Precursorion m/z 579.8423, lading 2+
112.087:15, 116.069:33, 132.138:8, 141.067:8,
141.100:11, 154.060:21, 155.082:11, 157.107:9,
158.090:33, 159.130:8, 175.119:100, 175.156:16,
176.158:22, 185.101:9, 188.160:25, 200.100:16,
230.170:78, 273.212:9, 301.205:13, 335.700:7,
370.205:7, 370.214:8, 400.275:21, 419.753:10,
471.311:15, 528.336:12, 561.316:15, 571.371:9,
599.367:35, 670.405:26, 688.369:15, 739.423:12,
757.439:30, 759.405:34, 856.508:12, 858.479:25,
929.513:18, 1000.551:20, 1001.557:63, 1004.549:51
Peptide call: (+229.16)-AVAGAASVQR (confidence 99%)
Chemical formula: C46[13C]4H88N15[15N]O15
Calculated monoisotopic mass: 1157.6720 Da
Intensity explained: 58%
Cleavages seen: 9 of 9
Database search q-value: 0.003
From protein: Uncharacterized protein (HaLaN_25172, A0A6A0A486)
Specificity: one end was not made by the enzyme
Peak identities:
112.087	imm R-NH3
157.107	y1-H2O
158.090	y1-NH3
175.119	y1
200.100	internal AGA
230.170	tag ion
273.212	a1
301.205	b1
400.275	b2
471.311	b3
528.336	b4
571.371	a5
599.367	b5
670.405	b6
688.369	y7
739.423	b7-H2O
757.439	b7
759.405	y8
856.508	b8
858.479	y9

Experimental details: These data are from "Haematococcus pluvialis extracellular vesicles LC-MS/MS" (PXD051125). Recorded for this sample: organism: Haematococcus pluvialis; material: extracellular vesicles from culture medium; treatment: high light (350 µmol/m2/s) and sodium acetate (45 mM) stress; extract: exosome protein extraction kit, tryptic peptides; method: TMT labelling, HPLC fractionation, LC-MS/MS. Enzymatic digestion was performed using trypsin.